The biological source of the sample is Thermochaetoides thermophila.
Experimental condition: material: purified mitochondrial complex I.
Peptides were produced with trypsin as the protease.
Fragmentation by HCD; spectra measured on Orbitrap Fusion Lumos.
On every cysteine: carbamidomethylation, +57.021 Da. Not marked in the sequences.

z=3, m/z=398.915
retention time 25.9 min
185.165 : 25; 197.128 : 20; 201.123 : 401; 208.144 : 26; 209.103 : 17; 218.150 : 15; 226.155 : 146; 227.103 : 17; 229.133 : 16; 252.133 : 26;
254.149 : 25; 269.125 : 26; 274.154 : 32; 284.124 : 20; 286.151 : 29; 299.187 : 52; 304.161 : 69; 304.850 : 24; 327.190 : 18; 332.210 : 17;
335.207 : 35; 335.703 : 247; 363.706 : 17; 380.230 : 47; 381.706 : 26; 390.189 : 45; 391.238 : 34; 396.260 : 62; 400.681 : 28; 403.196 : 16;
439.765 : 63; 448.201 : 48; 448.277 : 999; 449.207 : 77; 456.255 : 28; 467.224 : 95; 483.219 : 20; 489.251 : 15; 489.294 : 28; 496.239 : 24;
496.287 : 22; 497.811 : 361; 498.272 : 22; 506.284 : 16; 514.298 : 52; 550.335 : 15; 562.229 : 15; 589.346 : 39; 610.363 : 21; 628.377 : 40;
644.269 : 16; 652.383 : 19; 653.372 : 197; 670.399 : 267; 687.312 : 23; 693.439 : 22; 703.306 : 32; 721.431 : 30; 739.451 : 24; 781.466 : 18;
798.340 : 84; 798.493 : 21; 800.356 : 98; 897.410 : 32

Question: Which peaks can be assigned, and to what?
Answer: int(VP) at 197.128; b2+ at 201.123; int(PK) at 226.155; y2-H2O+ at 286.151; y7+++ at 299.187; y2+ at 304.161; y5-NH3++ at 327.190; y8+++ at 332.210; y5++ at 335.703; y6-NH3++ at 391.238; y7-NH3++ at 439.765; y7++ at 448.277; y8-NH3++ at 489.294; int(PLRE) at 496.287; y8++ at 497.811; y5-H2O+ at 652.383; y5-NH3+ at 653.372; y5+ at 670.399; int(PKPLRE) at 721.431; y6-NH3+ at 781.466; y6+ at 798.493

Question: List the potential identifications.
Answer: SLVPKPLRER
Chance of being right: 0.99